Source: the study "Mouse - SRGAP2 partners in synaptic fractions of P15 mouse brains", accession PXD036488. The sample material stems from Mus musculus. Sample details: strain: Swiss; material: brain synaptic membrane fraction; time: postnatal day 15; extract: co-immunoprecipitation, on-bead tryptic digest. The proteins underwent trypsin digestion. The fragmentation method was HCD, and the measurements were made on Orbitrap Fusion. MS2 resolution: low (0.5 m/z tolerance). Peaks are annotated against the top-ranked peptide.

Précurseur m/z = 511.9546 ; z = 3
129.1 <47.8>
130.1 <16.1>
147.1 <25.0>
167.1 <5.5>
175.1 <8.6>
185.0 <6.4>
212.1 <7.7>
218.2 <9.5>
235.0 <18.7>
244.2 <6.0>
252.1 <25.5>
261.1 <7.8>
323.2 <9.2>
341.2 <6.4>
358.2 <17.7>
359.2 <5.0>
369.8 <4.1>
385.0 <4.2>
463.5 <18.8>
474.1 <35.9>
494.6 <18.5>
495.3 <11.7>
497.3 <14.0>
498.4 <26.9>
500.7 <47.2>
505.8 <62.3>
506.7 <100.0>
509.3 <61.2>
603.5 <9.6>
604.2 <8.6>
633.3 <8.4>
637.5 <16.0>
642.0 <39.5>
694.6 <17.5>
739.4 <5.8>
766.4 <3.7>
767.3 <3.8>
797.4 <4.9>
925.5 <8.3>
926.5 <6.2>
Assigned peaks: 147.1 (y1), 261.1 (y2), 358.2 (y3), 797.4 (y7), 642.0 (y11(2+)), 474.1 (y12(3+)), 252.1 (b2), 509.3 (b4), 637.5 (b11(2+)), 694.6 (b12(2+)), 129.1 (y1-H2O), 244.2 (y2-NH3), 341.2 (y3-NH3), 235.0 (b2-NH3), 463.5 (b12(3+) or y8(2+)), 633.3 (y11-NH3(2+) or y11-H2O(2+)), 505.8 (prec-H2O(3+)), 359.2 (y3 iso1)
Assignment: NHKEVERGIIPNK
Certainty: 99%
Elemental formula: C66H112N22O20 | Theoretical neutral mass: 1532.8423 Da | Matched intensity: 56% | Bond coverage: 7 of 12 | Protein match: Tight junction protein 1 (Tjp1, P39447) | Taxon: Mus musculus